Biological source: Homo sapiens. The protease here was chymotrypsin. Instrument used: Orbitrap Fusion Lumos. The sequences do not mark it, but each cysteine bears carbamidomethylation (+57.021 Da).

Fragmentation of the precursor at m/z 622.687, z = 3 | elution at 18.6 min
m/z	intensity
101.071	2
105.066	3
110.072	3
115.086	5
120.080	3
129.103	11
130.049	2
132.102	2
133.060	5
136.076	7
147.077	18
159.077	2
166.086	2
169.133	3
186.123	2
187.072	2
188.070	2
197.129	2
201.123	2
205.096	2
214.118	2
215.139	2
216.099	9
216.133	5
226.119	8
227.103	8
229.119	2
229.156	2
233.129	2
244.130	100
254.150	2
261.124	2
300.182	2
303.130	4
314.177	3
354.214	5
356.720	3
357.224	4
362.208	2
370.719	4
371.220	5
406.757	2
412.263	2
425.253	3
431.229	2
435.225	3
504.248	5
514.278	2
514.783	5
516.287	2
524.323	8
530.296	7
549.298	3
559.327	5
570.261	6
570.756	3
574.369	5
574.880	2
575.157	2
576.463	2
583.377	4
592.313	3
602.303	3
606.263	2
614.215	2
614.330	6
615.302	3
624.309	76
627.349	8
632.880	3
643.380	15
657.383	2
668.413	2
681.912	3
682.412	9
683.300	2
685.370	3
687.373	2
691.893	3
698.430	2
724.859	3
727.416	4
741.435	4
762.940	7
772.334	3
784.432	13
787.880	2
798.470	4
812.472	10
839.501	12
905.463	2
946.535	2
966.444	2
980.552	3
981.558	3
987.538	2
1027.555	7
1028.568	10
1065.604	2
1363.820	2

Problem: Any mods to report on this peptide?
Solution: None.

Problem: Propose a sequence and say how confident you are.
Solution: SQSKVLPVPQKAVPYPQ
Estimated confidence: firm, 99%
Other contenders: none

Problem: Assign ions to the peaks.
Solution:
244.130  y2
147.077  y1
643.380  b6
839.501  b8
216.099  b2
524.323  int. PQKAV
226.119  y2-H2O
227.103  y2-NH3
530.296  b5
1027.555  y9
136.076  imm Y
504.248  y4
354.214  int. PQK
370.719  b7 2+
303.130  b3
425.253  int. PQKA
681.912  b13 2+
431.229  b4
130.049  y1-NH3
101.071  imm Q
362.208  b7-NH3 2+
514.278  y9 2+

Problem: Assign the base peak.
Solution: At m/z 244.130 the ion is y2, which denotes the last 2 residues (PQ), charge 1+.

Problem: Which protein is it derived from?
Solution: Beta-casein (CSN2, P02666, Bos taurus), residues 181 to 197.

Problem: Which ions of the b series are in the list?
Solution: b2, b3, b4, b5, b6, b7, b8 and b13.